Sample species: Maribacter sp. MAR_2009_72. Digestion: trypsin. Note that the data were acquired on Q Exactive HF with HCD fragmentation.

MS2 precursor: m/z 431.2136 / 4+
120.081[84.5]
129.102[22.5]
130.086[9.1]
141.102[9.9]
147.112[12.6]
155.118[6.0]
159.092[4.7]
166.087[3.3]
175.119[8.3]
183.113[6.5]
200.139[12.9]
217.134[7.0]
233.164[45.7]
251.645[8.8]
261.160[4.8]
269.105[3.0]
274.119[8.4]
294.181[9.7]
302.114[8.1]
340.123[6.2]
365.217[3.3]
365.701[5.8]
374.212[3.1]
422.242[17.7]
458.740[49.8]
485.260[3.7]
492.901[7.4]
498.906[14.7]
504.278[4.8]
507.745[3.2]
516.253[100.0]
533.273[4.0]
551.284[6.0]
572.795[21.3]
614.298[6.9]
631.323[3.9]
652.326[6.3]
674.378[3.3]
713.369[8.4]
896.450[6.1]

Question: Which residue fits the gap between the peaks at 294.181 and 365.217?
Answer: The observed gap, 71.036, agrees with the residue mass of alanine (A), 71.037.

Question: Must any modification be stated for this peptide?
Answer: Modifications to report: none.

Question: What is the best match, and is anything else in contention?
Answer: NISDHMKPFTEGAFK, 99%

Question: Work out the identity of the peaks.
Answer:
F immonium	120.08
y1-H2O	129.10
y4	422.24
y13^3+	498.91
a2	200.14
y1	147.11
y2	294.18
y1-NH3	130.09
y3^2+	183.11
y6	652.33
internal SDH	340.12
y8	896.45
y5	551.28
y5-H2O	533.27
y3	365.22

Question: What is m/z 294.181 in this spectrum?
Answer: The ion observed at m/z 294.181 is y2. It represents the last 2 residues (FK), charge 1+.

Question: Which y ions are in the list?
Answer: y1, y2, y3, y4, y5, y6, y8 and y13.

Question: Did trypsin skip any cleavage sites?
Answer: Missed cleavages: none.

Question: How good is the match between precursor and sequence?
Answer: The deviation from the calculated m/z of 431.2133 is +0.6 ppm.